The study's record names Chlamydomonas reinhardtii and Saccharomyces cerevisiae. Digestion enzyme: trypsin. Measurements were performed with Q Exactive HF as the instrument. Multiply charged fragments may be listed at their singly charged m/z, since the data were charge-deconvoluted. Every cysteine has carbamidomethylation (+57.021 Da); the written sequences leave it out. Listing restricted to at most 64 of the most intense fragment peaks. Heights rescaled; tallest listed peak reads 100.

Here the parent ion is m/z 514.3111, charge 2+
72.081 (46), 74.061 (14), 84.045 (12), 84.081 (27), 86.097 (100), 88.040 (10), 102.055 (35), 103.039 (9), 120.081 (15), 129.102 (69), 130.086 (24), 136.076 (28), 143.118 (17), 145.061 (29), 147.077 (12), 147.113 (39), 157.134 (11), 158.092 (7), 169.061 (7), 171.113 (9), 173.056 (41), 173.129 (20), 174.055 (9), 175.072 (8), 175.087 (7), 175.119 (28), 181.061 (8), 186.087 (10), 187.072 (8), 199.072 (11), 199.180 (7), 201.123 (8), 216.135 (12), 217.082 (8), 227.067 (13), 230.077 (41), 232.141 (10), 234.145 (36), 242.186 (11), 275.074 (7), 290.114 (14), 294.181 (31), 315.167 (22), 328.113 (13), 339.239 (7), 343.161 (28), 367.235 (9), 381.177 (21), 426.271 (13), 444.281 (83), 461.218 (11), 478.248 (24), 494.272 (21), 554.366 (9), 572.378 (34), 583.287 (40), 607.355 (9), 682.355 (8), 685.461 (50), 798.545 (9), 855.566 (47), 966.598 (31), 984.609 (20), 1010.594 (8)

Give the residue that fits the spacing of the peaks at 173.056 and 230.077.
For a gap of 57.021, the match is glycine (G), with residue mass 57.021.

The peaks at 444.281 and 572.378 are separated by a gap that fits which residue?
A difference of 128.097 is observed; it matches lysine (K), residue mass 128.095.

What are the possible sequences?
(+43.01)-EGIIKPISK
Confidence: 90%

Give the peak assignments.
84.045 is immonium E-H2O, 84.081 is immonium K-NH3, 86.097 is immonium L/I, 102.055 is immonium E, 129.102 is y1-H2O, 130.086 is y1-NH3, 143.118 is GI-CO internal, 145.061 is a1, 147.113 is y1, 171.113 is GI internal, 173.056 is b1, 173.129 is IS-CO internal, 201.123 is IS internal, 216.135 is y2-H2O, 230.077 is b2, 234.145 is y2, 242.186 is IK internal, 315.167 is a3, 339.239 is IKP internal, 343.161 is b3, 426.271 is y4-H2O, 444.281 is y4, 554.366 is y5-H2O, 572.378 is y5, 685.461 is y6, 798.545 is y7, 855.566 is y8

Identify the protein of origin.
Small ribosomal subunit protein eS25A (RPS25A, Q3E792, Saccharomyces cerevisiae), residues 86 to 94; it is shared, with other genes numbering 1.

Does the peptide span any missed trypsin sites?
The peptide contains none.

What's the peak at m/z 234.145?
m/z 234.145 is assigned as y2, that is, the last 2 residues (SK), charge 1+.

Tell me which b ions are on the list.
b1, b2 and b3.